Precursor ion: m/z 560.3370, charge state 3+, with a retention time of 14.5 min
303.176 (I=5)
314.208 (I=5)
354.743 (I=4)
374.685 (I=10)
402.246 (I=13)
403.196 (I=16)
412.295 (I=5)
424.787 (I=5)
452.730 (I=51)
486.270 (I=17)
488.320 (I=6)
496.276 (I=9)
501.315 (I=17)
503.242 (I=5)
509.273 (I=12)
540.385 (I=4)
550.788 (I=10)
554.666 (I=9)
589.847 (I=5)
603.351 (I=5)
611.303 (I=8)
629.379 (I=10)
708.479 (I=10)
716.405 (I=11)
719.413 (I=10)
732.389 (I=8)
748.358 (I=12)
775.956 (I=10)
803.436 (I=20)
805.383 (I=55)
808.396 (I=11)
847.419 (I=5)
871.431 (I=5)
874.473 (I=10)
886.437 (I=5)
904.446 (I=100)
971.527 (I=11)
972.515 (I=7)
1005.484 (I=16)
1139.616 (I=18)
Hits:
1) KLGLKPAPASSQVVQR: firm
Molecular formula: C74H131N23O21
Share of listed intensity explained: 34%
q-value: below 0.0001
Neutral mass: 1677.989 Da
Order not fixed by the main ion series: G3-L4, P6-A7, Q15-R16
Fragment ions:
| m/z | ion |
|---|---|
| 303.176 | y2 |
| 354.743 | b7++ |
| 402.246 | y3 |
| 412.295 | b4 |
| 486.270 | y9++ |
| 501.315 | y4 |
| 540.385 | b5 |
| 554.666 | precursor-NH3+++ |
| 589.847 | b12++ |
| 629.379 | y5 |
| 708.479 | b7 |
| 716.405 | y6 |
| 719.413 | y14++ |
| 775.956 | y15++ |
| 803.436 | y7 |
| 874.473 | y8 |
| 971.527 | y9 |
| 1139.616 | y11 |
Probably mixed in: LTGDEDLTVR (2+), giving y4 488.320, y6 732.389, y7 847.419, y9 1005.484

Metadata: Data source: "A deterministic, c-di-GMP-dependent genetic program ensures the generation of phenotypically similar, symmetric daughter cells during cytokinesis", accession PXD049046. The sample comes from Myxococcus xanthus. The sample: material: cells; treatment: biotin 100 µM and cephalexin 35 µg/ml; time: 4 h; medium: 1% CTT liquid medium; extract: streptavidin enrichment of biotinylated proteins, on-bead tryptic digest. Cleaved with trypsin. Data were collected with HCD fragmentation on Orbitrap Exploris 480.